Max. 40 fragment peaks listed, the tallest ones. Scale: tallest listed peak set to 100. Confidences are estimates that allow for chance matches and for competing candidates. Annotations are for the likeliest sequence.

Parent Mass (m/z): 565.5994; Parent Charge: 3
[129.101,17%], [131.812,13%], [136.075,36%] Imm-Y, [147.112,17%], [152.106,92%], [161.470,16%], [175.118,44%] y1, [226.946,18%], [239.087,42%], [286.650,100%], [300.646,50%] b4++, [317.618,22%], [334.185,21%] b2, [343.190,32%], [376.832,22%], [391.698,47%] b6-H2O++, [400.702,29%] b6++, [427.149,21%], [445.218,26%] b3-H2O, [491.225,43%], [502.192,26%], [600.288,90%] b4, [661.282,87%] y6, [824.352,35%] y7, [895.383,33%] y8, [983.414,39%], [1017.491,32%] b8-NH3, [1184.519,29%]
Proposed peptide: HK(cr)EHISAYGEGNER [probable, 90%]
Modified residues: crotonylation on K2
Precursor mass error: -2.6 ppm
Matched intensity: 49%
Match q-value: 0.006
Protein: Glutamine synthetase cytosolic isozyme 1-1 (GLN1-1, P14656)
Position in protein: 277-290
Protein's organism: Oryza sativa
Precursor neutral mass: 1693.776 Da

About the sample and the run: Sampled organism(s): Oryza sativa. The digesting enzyme was trypsin. Spectra were recorded on Q Exactive using HCD fragmentation.